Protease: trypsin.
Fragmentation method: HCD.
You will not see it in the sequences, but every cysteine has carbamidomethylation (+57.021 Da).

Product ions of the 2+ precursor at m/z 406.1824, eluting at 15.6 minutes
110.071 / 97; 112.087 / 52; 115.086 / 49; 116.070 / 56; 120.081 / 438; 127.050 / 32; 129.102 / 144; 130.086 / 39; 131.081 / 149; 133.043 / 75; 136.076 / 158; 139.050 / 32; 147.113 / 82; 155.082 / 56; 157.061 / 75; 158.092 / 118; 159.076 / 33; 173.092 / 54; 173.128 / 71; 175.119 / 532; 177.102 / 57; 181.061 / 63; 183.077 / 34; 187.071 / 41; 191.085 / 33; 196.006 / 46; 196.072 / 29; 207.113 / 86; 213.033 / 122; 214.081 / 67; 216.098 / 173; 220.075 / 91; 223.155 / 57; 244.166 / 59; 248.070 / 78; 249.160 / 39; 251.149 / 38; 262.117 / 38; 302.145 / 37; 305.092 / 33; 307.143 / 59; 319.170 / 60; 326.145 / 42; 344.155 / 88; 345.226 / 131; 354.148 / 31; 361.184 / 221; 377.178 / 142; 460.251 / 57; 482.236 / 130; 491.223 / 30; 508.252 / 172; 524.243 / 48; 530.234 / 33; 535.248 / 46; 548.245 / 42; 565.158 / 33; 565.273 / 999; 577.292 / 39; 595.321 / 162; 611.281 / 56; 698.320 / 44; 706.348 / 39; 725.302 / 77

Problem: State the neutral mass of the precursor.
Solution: 810.350 Da; that is (m/z − 1.00728) times 2.

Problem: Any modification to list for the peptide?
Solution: No, nothing to report.

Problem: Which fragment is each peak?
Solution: [(175.119, "y1"), (120.081, "imm(F)"), (377.178, "y3"), (158.092, "y1-NH3"), (611.281, "y5"), (173.092, "a2"), (112.087, "imm(R-NH3)"), (524.243, "y4"), (183.077, "b2-H2O")]

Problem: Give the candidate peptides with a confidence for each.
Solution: EASFSDR
ID confidence: high, 95%

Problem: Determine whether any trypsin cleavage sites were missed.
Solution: None present.

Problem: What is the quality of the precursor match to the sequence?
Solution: Error -0.7 ppm vs. calculated m/z 406.1827.